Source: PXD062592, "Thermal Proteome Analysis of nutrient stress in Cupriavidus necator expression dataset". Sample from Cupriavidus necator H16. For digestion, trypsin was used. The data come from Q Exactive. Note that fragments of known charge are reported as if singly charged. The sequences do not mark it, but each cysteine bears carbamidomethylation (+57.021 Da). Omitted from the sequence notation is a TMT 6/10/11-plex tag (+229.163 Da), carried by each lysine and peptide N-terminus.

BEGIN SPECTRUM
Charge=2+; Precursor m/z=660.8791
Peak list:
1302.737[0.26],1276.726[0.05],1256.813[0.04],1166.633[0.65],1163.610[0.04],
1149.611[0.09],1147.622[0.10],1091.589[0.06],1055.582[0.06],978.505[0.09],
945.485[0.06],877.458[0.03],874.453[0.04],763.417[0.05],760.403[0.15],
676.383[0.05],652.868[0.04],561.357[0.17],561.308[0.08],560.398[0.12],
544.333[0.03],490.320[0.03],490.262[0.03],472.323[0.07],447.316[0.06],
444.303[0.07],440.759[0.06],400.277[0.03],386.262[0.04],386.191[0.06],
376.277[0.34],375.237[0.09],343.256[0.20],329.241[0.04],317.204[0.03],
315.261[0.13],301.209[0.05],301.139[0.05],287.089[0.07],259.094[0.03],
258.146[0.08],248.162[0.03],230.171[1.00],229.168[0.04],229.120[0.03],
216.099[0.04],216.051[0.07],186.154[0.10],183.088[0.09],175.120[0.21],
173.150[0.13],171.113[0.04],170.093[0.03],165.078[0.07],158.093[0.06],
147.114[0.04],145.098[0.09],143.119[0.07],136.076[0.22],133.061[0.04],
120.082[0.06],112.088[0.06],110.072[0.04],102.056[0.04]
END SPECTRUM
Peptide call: LTNSDNAK
ID confidence: 0.99
Precursor error: -1.1 ppm; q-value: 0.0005; Protein: Probable GTP-binding protein EngB (engB, Q0K651); Neutral mass: 1319.744 Da
Peak annotations: 230.17 -> tag ion, 315.26 -> a1, 343.26 -> b1, 376.28 -> y1, 444.30 -> b2, 447.32 -> y2, 544.33 -> y3-NH3, 561.36 -> y3, 676.38 -> y4, 760.40 -> b5, 763.42 -> y5, 874.45 -> b6, 877.46 -> y6, 945.49 -> b7, 978.51 -> y7